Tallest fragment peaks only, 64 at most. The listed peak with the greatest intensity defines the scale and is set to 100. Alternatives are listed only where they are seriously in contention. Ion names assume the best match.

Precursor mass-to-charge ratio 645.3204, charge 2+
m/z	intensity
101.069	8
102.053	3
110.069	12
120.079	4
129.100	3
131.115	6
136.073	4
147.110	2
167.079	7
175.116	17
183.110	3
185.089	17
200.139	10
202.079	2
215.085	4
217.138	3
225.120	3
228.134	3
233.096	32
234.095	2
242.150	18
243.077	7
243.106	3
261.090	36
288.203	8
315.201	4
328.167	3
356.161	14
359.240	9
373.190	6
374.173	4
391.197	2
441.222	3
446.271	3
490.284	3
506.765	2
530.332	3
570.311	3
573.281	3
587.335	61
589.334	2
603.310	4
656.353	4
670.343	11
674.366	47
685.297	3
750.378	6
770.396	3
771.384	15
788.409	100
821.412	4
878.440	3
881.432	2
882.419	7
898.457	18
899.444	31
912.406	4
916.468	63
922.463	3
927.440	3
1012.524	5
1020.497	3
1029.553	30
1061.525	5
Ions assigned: [(288.203, "y2"), (359.240, "y3"), (490.284, "y4"), (587.335, "y5"), (674.366, "y6"), (788.409, "y7"), (916.468, "y8"), (1029.553, "y9"), (261.090, "b2"), (374.173, "b3"), (570.311, "y5-17"), (656.353, "y6-18"), (770.396, "y7-18"), (771.384, "y7-17"), (898.457, "y8-18"), (899.444, "y8-17"), (1012.524, "y9-17"), (506.765, "y9-17^2"), (243.077, "b2-18"), (356.161, "b3-18"), (685.297, "b6-18"), (102.053, "a1"), (233.096, "a2"), (242.150, "internal LQ"), (373.190, "internal MLQ")]
Peptide call: EMLQNSPMALR 99%
PTMs: none | Chemical formula: C53H92N16O17S2 | Monoisotopic mass: 1288.6268 Da | Matched intensity: 73% | Cleavages seen: 8 of 10 | Protein: 1,4-dihydroxy-2-naphthoyl-CoA synthase (menB, A0A7H8UEQ3) | Position in protein: 220-230 | Protein's organism: Enterobacter cloacae | Neutral mass: 1288.626 Da | Residues the ladder does not order: E1-M2, L10-R11

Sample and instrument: Source organism: Enterobacter cloacae. Sample conditions: strain: ATCC 23355; material: cell lysate; extract: streptavidin enrichment of click-labelled proteins. For digestion, trypsin was used. Instrument used: Q Exactive Plus. Charge deconvolution was applied to those fragments whose charge was readable.